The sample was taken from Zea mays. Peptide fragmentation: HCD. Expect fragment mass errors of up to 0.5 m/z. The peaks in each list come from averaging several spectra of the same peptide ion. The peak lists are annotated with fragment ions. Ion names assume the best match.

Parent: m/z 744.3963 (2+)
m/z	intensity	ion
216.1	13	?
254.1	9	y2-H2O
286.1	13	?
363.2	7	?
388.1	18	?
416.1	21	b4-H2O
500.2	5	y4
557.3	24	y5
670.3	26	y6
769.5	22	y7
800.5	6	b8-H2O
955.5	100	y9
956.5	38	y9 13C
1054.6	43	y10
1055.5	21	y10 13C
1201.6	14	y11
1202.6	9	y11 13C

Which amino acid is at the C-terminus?
Arginine, R.

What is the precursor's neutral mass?
The m/z less the proton mass (1.00728), all multiplied by 2, is 1486.778 Da.

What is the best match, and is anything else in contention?
ANTFVGEVLGLDPR (0.99)

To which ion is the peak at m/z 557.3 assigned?
m/z 557.3 = y5; the last 5 residues (GLDPR), charge 1+.

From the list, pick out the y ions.
y4, y5, y6, y7, y9, y10 and y11.